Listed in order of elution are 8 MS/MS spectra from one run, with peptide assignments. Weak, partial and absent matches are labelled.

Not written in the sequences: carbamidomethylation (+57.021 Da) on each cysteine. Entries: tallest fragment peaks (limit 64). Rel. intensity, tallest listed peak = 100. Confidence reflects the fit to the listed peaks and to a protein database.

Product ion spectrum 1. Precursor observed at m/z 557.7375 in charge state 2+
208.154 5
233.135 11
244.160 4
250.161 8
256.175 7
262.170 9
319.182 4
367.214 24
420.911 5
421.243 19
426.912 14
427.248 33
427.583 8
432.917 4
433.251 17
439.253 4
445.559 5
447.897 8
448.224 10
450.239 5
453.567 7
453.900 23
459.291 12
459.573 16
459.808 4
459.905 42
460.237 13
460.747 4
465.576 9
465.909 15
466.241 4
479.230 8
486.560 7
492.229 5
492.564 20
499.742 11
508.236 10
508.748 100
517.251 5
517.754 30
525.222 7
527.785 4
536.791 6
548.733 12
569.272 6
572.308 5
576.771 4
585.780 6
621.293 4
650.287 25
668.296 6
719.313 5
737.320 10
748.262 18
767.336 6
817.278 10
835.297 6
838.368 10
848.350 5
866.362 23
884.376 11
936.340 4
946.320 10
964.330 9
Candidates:
#1 SR[Label:13C(6)]S[Phospho]ESDSEK[Label:2H(4)]: 90%
#2 SR[Label:13C(6)]SES[Phospho]DSEK[Label:2H(4)]: 5%
The fragments leave the site open.
Modifications: a heavy SILAC label on R2, phosphorylation on S3 and a SILAC label on K9
Backbone bonds with an ion: 5 of 8
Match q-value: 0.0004
Protein: E3 ubiquitin-protein ligase MSL2 (MSL2, Q9HCI7)
Fragment assignments for the first candidate: prec-H3PO4²⁺ at 508.748; b6-H3PO4 at 650.287; y3 at 367.214; b8-H3PO4 at 866.362; b6 at 748.262; prec-H2O²⁺ at 548.733; b2-NH3 at 233.135; b7-H2O at 817.278; b4-H3PO4 at 448.224; b7-H3PO4 at 737.320; b8-H2O at 946.320; y2-H2O at 262.170; b8 at 964.330; b2 at 250.161; y5 at 569.272; b7 at 835.297; y7-H3PO4 at 767.336; a8 at 936.340; b3-H3PO4 at 319.182

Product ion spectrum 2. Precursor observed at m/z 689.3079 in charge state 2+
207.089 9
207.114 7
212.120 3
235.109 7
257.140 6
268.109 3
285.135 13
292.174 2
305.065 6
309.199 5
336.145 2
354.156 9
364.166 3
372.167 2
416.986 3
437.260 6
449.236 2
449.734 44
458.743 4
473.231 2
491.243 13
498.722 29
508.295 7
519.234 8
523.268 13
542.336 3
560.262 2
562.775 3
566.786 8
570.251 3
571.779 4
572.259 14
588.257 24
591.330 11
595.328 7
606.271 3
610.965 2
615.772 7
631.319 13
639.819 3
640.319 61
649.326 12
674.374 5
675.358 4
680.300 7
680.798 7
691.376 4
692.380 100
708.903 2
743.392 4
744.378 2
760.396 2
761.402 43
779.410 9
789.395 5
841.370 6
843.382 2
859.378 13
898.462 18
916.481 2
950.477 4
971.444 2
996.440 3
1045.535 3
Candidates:
#1 FSFHS[Phospho]PSAQQR[Label:13C(6)]: 99%
Modifications: phosphorylation on S5 and a heavy SILAC label on R11
Backbone bonds with an ion: 9 of 10
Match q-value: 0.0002
Protein: Kinesin-like protein KIF13B (KIF13B, Q9NQT8)
Fragment assignments: y6 at 692.380; prec-H3PO4²⁺ at 640.319; y8-H3PO4²⁺ at 449.734; y7-H3PO4 at 761.402; y8²⁺ at 498.722; b5-H3PO4 at 588.257; y8-H3PO4 at 898.462; y9²⁺ at 572.259; int(FH) at 285.135; a4 at 491.243; y9-H3PO4²⁺ at 523.268; y7 at 859.378; int(SFH-H2O) at 354.156; b4 at 519.234; y10-H3PO4²⁺ at 566.786; y10²⁺ at 615.772; prec-NH3²⁺ at 680.798; b2 at 235.109; y5 at 595.328; y4 at 508.295; prec-H2O²⁺ at 680.300; a2 at 207.114; y7-H2O at 841.370; int(FH-CO) at 257.140; y3 at 437.260; int(HS[Phospho]) at 305.065; y6-H2O at 674.374; y2 at 309.199; y6-NH3 at 675.358; b3-H2O at 364.166; y9-H3PO4 at 1045.535; y8 at 996.440; int(SFH) at 372.167; b8-H3PO4 at 843.382; y2-NH3 at 292.174; b9-H3PO4 at 971.444

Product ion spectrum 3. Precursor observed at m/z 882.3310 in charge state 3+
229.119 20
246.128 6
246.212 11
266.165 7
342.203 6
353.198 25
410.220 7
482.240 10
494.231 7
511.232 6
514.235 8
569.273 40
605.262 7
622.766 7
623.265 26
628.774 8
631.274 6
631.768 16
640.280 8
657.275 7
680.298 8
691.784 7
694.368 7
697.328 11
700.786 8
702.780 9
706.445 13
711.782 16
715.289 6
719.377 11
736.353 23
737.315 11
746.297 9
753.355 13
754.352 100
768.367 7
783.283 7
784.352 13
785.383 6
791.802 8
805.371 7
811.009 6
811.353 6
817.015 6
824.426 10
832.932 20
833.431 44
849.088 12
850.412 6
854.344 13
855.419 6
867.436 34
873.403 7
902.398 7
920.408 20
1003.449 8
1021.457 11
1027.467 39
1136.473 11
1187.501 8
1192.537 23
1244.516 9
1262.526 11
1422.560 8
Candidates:
#1 ER[Label:13C(6)]DSELS[Phospho]DTDS[Phospho]GCCLGQSESDK[Label:2H(4)]: 80%
#2 ER[Label:13C(6)]DSELSDT[Phospho]DS[Phospho]GCCLGQSESDK[Label:2H(4)]: 20%
The fragments leave the site open.
Protein: E3 ubiquitin-protein ligase UHRF1 (UHRF1, Q96T88)
Fragment assignments for the first candidate: y7 at 754.352; y5 at 569.273; y9 at 1027.467; y8 at 867.436; b5 at 623.265; y3 at 353.198; b6 at 736.353; b8-H3PO4 at 920.408; b9-H3PO4 at 1021.457; b10-H3PO4 at 1136.473; y6 at 697.328; y4 at 482.240; y11 at 1244.516; y10 at 1187.501; y6-NH3 at 680.298; y9²⁺ at 514.235; y11²⁺ at 622.766; y2 at 266.165; b7-H3PO4 at 805.371; y12-H3PO4²⁺ at 657.275; b4 at 494.231; b5-H2O at 605.262; b9-H3PO4²⁺ at 511.232; y8-NH3 at 850.412

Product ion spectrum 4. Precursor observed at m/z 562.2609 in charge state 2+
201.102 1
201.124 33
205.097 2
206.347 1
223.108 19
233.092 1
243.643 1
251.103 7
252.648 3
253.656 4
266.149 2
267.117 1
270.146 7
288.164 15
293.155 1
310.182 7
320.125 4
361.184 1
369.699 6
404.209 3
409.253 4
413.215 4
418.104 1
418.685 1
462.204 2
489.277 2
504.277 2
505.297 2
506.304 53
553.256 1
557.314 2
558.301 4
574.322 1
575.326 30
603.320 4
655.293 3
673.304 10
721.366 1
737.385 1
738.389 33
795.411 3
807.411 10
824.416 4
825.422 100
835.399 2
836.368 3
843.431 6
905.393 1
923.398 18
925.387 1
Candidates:
#1 SLSYS[Phospho]PVER[Label:13C(6)]: 99%
Modifications: phosphorylation on S5 and a heavy SILAC label on R9
Backbone bonds with an ion: 6 of 8
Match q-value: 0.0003
Protein: Serine/arginine repetitive matrix protein 2 (SRRM2, Q9UQ35)
Fragment assignments: y7-H3PO4 at 825.422; y4 at 506.304; y6-H3PO4 at 738.389; b2 at 201.124; y5-H3PO4 at 575.326; int(SY-CO) at 223.108; y7 at 923.398; y5-H3PO4²⁺ at 288.164; y5 at 673.304; b3-H2O at 270.146; int(SY) at 251.103; y2 at 310.182; y6-H3PO4²⁺ at 369.699; y4²⁺ at 253.656; y3 at 409.253; y7-H3PO4²⁺ at 413.215; y6 at 836.368; y5-H2O at 655.293; y4-NH3 at 489.277; y7²⁺ at 462.204; int(SY-H2O) at 233.092; int(SYS[Phospho]) at 418.104; y7-H2O at 905.393; prec-H2O²⁺ at 553.256; y6²⁺ at 418.685; y2-NH3 at 293.155

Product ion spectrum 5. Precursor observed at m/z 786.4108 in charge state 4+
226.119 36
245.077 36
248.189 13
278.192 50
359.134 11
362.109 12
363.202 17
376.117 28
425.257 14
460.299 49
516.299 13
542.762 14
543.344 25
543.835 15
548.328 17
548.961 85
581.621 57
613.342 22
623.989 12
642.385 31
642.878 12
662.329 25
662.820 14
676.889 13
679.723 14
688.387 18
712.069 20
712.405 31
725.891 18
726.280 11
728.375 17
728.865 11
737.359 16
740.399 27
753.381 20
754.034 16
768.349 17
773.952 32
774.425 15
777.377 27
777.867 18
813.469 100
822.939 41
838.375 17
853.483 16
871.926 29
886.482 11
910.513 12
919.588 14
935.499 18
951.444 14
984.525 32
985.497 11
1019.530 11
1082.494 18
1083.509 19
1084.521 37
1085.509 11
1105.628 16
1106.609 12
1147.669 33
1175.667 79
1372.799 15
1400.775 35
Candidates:
#1 AATAAR[Label:13C(6)]PPAPPPAPQPPS[Phospho]PTPS[Phospho]PPR[Label:13C(6)]PTLAR[Label:13C(6)]: 70%
#2 AATAAR[Label:13C(6)]PPAPPPAPQPPS[Phospho]PT[Phospho]PSPPR[Label:13C(6)]PTLAR[Label:13C(6)]: 15%
#3 another sequence or form: 15%
The fragments leave the site open.
Protein: Proline-rich AKT1 substrate 1 (AKT1S1, Q96B36)
Fragment assignments for the first candidate: b9 at 813.469; b13 at 1175.667; y15³⁺ at 581.621; y8²⁺ at 460.299; y15-H3PO4²⁺ at 822.939; b3-H2O at 226.119; b15 at 1400.775; a13 at 1147.669; y12-H3PO4²⁺ at 642.385; y15²⁺ at 871.926; y17-H3PO4²⁺ at 935.499; y13-H3PO4²⁺ at 725.891; b6 at 548.328; b8-NH3²⁺ at 363.202; y8 at 919.588; b10 at 910.513; int(PPS[Phospho]) at 362.109; y19-H3PO4²⁺ at 1019.530

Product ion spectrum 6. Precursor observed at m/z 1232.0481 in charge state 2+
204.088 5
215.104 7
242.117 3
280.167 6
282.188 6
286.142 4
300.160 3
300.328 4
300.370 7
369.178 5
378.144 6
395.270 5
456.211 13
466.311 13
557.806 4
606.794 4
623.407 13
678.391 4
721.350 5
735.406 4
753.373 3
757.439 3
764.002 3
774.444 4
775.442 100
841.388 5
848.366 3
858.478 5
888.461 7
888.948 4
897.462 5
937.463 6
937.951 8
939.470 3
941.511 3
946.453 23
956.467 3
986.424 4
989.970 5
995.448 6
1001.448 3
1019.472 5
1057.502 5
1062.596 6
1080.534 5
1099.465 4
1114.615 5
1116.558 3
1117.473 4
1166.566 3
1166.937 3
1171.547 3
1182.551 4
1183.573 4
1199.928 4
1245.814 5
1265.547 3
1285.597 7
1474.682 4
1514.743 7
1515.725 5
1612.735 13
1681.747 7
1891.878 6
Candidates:
#1 DVATSPIS[Phospho]PTENNTT[Phospho]PPDALTR[Label:13C(6)]: 98%
Modifications: phosphorylation on S8, phosphorylation on T15 and a heavy SILAC label on R22
Backbone bonds with an ion: 13 of 21
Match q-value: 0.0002
Protein: Serine/threonine-protein kinase PAK 1 (PAK1, Q13153)
Fragment assignments: y7 at 775.442; y17-H3PO4²⁺ at 946.453; b5-H2O at 456.211; y14 at 1612.735; y4 at 466.311; b2 at 215.104; y14-H3PO4 at 1514.743; y11 at 1285.597; y15-H3PO4 at 1681.747; y17²⁺ at 995.448; y2 at 282.188; y17-H3PO4 at 1891.878; int(PIS[Phospho]) at 378.144; y8-H3PO4 at 858.478; y3 at 395.270; y9 at 1057.502; y15-H3PO4²⁺ at 841.388; y18-H3PO4²⁺ at 989.970; b4-H2O at 369.178; b11-H3PO4 at 1080.534; b3 at 286.142; y17-H2O²⁺ at 986.424; y6 at 678.391; y10 at 1171.547; b8-H3PO4 at 753.373; y7-H2O at 757.439; y8 at 956.467

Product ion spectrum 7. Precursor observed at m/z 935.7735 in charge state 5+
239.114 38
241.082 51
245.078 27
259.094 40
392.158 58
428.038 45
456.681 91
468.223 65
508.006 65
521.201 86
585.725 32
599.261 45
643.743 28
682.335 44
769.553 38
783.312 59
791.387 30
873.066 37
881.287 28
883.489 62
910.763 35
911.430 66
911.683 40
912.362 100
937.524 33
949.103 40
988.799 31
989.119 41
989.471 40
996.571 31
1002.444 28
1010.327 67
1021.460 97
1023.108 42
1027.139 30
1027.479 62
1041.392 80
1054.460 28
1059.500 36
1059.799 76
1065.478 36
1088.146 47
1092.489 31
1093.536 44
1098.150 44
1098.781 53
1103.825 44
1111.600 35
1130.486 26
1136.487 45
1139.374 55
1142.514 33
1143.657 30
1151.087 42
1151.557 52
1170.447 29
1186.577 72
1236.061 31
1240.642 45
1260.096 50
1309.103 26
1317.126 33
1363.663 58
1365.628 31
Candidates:
#1 HTTQMS[Phospho]DEEEDDDGCDLFADS[Phospho]EK[Label:2H(4)]EEEDIEDIEENTR[Label:13C(6)]PK[Label:2H(4)]: 99%
Modifications: phosphorylation on S6, phosphorylation on S21, a SILAC label on K23, a heavy SILAC label on R36 and a SILAC label on K38
Backbone bonds with an ion: 19 of 37
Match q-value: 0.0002
Fragment assignments: b8-H3PO4 at 912.362; y25³⁺ at 1021.460; b8-H3PO4²⁺ at 456.681; b9-H3PO4²⁺ at 521.201; b9-H3PO4 at 1041.392; y26³⁺ at 1059.799; y20-H3PO4²⁺ at 1186.577; b8 at 1010.327; b4 at 468.223; y7 at 883.489; b7-H3PO4 at 783.312; b7-H3PO4²⁺ at 392.158; b9 at 1139.374; int(EE-H2O) at 241.082; y21-H3PO4²⁺ at 1260.096; y10 at 1240.642; b5 at 599.261; y28³⁺ at 1136.487; y18-H3PO4²⁺ at 1093.536; y27³⁺ at 1098.150; y23³⁺ at 949.103; int(EE) at 259.094; b2 at 239.114; y21³⁺ at 873.066; y22³⁺ at 910.763; y9 at 1111.600; y18²⁺ at 1142.514; b10-H3PO4²⁺ at 585.725; y8 at 996.571; y22²⁺ at 1365.628; b10-H3PO4 at 1170.447; b7 at 881.287; y24³⁺ at 1002.444; int(DE) at 245.078; y21²⁺ at 1309.103

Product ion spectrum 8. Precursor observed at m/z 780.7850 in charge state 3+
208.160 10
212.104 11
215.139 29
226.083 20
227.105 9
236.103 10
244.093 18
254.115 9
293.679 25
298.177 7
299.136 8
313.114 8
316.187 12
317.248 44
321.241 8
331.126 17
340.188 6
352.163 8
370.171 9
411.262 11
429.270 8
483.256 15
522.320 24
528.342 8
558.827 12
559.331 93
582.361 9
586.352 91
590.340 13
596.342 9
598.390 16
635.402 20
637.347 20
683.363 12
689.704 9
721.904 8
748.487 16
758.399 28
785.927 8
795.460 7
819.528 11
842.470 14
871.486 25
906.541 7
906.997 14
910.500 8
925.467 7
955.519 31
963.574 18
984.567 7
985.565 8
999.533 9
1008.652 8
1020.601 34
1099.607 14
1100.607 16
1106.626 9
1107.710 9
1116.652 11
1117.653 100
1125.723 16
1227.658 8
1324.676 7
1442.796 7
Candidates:
#1 TITLVK[Label:2H(4)]S[Phospho]PISVPGGSALISNLGK[Label:2H(4)]: 90%
#2 TITLVK[Label:2H(4)]SPIS[Phospho]VPGGSALISNLGK[Label:2H(4)]: 10%
The fragments leave the site open.
Modifications: a SILAC label on K6, phosphorylation on S7 and a SILAC label on K23
Backbone bonds with an ion: 13 of 22
Protein: Host cell factor 1 (HCFC1, P51610)
Fragment assignments for the first candidate: y12 at 1117.653; y12²⁺ at 559.331; y11 at 1020.601; b2 at 215.139; y5 at 522.320; y6 at 635.402; y10 at 963.574; y7 at 748.487; b11-H3PO4 at 1125.723; int(PGGSAL) at 483.256; b3 at 316.187; b4-H2O at 411.262; int(PGG) at 212.104; y8 at 819.528; y2 at 208.160; b10-H2O at 1106.626; int(PGGSA) at 370.171; y3 at 321.241; int(PGGS) at 299.136; b5 at 528.342; b4 at 429.270; b3-H2O at 298.177

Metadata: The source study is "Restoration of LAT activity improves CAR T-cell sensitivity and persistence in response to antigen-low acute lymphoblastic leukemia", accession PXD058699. The sample was prepared from Homo sapiens. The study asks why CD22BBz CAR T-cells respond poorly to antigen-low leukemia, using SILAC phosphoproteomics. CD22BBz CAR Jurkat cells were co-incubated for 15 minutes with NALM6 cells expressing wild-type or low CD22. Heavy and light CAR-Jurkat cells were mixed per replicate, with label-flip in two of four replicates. Sample details: strain: Jurkat (CD22BBz CAR clone) co-incubated with NALM6; material: cells; time: 15 min co-incubation; extract: phosphopeptides (TiO2 and Fe-NTA enrichment); fraction: high pH fraction 11. The proteins were cleaved with trypsin. Instrument: Q Exactive HF-X; fragmentation: HCD.